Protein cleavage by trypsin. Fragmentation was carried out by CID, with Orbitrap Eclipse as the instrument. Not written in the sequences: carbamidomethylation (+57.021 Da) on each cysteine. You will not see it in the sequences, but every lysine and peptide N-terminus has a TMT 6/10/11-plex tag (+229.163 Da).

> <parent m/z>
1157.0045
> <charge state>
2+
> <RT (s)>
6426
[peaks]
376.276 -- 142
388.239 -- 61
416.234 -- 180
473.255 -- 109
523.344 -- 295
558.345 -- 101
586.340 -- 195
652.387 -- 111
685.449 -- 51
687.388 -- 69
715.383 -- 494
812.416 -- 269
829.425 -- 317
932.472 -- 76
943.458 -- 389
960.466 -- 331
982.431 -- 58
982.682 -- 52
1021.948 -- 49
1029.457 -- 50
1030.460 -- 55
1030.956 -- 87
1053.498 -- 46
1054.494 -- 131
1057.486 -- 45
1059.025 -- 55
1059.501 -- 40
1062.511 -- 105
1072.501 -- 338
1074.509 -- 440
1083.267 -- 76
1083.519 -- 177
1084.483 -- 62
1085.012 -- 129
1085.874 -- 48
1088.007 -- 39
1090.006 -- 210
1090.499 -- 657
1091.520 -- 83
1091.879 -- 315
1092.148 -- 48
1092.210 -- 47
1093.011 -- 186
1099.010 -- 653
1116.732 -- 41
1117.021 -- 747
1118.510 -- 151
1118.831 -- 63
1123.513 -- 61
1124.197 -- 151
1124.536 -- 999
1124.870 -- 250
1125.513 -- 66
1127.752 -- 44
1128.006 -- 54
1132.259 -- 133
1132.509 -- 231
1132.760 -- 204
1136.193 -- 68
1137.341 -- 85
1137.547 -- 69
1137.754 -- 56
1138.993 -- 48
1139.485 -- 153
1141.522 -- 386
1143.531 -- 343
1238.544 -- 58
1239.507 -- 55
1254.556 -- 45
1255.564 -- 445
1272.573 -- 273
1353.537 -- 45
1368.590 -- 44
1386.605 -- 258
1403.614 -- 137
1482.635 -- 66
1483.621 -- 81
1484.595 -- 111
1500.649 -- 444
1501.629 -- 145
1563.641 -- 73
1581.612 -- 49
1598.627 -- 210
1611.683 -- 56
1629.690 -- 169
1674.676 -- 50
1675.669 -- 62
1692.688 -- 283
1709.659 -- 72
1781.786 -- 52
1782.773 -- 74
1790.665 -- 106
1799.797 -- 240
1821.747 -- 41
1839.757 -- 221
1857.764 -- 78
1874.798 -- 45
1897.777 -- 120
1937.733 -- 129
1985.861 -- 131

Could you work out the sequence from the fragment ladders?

The precursor at m/z 1157.0045, charge 2+, has a neutral mass of 2311.994 Da.

Reading the y ions from the C-terminus, with water plus a proton (19.018) as the start:
y1 376.276: +357.258 = K(+229.16)
y2 523.344: +147.068 = F
y3 652.387: +129.043 = E
y4 812.416: +160.029 = C(+57.02)
y5 943.458: +131.042 = M
y6 1072.501: +129.043 = E
y7 1239.507: +167.006 = S(+79.97)
y8 1353.537: +114.030 = N
y9 1484.595: +131.058 = M
y10 1598.627: +114.032 = N
y(n) 1897.777: +299.150 = perhaps L/I + W (order unknown)
The last y ion falls 415.22 short of MH+, which corresponds to perhaps W, or A + D, or E + G, after taking off the terminal +229.16 (order unknown)

b ladder (N-terminus first), start = proton (1.007):
b(n) 416.234: +415.227 = perhaps W, or A + D, or E + G, after taking off the terminal +229.16 (order unknown)
b(n) 473.255: +57.021 = G
b(n) 586.340: +113.085 = L/I
b(n) 715.383: +129.043 = E
b(n) 829.425: +114.042 = N
b(n) 960.466: +131.041 = M
b(n) 1074.509: +114.043 = N
b(n) 1790.665: +716.156 = an open gap
b(n) 1937.733: +147.068 = F
Remainder from the last b ion to MH+ minus water: 357.26 = K(+229.16)

These steps get as far as (415.227 Da)GLENMNS(+79.97)EMCEFK, leaving the gaps open. Read L as L or I.

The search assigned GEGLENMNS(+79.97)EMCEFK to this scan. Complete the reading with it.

- (+229.16)-GE: calculated 415.227, observed 415.227
The peptide's calculated mass is 2311.993 Da.

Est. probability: 99%
Interpreted peaks: 376.276 = y_1 | 388.239 = a_2 | 416.234 = b_2 | 473.255 = b_3 | 523.344 = y_2 | 558.345 = a_4 | 586.340 = b_4 | 652.387 = y_3 | 687.388 = a_5 | 715.383 = b_5 | 812.416 = y_4 | 829.425 = b_6 | 932.472 = a_7 | 943.458 = y_5 | 960.466 = b_7 | 1054.494 = y_6-H2O | 1057.486 = b_8-NH3 | 1072.501 = y_6 | 1074.509 = b_8 | 1141.522 = y_7-H3PO4 | 1143.531 = b_9-H3PO4 | 1239.507 = y_7 | 1255.564 = y_8-H3PO4 | 1272.573 = b_10-H3PO4 | 1353.537 = y_8 | 1386.605 = y_9-H3PO4 | 1403.614 = b_11-H3PO4 | 1484.595 = y_9 | 1500.649 = y_10-H3PO4 | 1563.641 = b_12-H3PO4 | 1581.612 = y_10-NH3 | 1598.627 = y_10 | 1629.690 = y_11-H3PO4 | 1692.688 = b_13-H3PO4 | 1709.659 = y_11-H2O | 1790.665 = b_13 | 1799.797 = y_13-H3PO4 | 1839.757 = b_14-H3PO4 | 1897.777 = y_13 | 1937.733 = b_14